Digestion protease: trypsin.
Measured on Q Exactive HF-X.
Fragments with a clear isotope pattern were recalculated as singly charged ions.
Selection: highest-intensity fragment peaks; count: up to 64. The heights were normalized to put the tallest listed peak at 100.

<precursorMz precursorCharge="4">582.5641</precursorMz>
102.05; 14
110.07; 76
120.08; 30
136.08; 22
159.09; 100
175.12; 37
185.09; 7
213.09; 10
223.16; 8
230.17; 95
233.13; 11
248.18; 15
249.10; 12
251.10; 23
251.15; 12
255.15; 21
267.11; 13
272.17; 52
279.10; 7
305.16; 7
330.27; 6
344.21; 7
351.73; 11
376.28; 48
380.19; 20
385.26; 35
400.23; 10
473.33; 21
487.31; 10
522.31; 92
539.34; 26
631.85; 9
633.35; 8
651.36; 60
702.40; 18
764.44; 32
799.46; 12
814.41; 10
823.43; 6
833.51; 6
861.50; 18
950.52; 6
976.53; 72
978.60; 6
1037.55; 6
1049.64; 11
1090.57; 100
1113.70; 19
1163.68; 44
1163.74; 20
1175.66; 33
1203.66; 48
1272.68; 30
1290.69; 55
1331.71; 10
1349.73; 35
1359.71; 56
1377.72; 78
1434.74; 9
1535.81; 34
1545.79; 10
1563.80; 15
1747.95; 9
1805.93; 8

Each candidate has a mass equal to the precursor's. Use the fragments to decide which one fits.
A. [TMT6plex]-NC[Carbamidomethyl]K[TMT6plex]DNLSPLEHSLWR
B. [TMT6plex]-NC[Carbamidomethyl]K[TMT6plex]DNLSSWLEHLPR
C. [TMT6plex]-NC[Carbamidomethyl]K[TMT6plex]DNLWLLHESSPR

Candidate B, [TMT6plex]-NC[Carbamidomethyl]K[TMT6plex]DNLSSWLEHLPR. Count of matched b and y ions: 8 for A, 17 for B and 7 for C.

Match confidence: 0.99
Labelled peaks: 102.05: imm E; 110.07: imm H; 159.09: imm W; 175.12: y1; 223.16: int HL-CO; 230.17: intact tag; 249.10: int EH-H2O; 251.15: int HL; 255.15: y2-NH3; 267.11: int EH; 272.17: y2; 344.21: b1; 380.19: int LEH; 385.26: y3; 522.31: y4; 633.35: y5-H2O; 651.36: y5; 764.44: y6; 833.51: a3; 861.50: b3; 950.52: y7; 976.53: b4; 1037.55: y8; 1090.57: b5; 1175.66: a6; 1203.66: b6; 1272.68: b7-H2O; 1290.69: b7; 1349.73: a8; 1359.71: b8-H2O; 1377.72: b8; 1535.81: a9; 1545.79: b9-H2O; 1563.80: b9; 1805.93: b11